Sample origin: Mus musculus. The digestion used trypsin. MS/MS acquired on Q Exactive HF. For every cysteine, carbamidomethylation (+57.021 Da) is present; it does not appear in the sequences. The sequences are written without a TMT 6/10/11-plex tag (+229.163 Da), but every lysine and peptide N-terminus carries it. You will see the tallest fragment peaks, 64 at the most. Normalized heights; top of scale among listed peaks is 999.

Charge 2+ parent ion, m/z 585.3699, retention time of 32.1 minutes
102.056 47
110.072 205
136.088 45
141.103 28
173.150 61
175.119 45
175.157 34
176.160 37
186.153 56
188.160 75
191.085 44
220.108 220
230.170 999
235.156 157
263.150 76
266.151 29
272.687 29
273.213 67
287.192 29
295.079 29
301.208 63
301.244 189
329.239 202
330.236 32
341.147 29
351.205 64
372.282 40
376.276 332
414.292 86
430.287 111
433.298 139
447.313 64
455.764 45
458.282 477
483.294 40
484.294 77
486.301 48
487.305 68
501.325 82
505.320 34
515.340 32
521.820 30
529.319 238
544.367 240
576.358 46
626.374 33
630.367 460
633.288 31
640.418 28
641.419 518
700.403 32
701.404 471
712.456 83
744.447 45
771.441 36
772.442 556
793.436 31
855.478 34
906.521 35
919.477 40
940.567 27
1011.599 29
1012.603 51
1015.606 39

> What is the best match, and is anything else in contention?
1. VEAPPAK (secure)

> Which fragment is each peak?
102.056 [imm E], 230.170 [whole tag], 266.151 [internal APP], 301.244 [a1], 329.239 [b1], 376.276 [y1], 430.287 [a2], 447.313 [y2], 458.282 [b2], 501.325 [a3], 529.319 [b3], 544.367 [y3], 576.358 [prec-18^2], 626.374 [b4], 641.419 [y4], 712.456 [y5]

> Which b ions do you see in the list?
b1, b2, b3 and b4.

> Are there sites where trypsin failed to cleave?
No, none.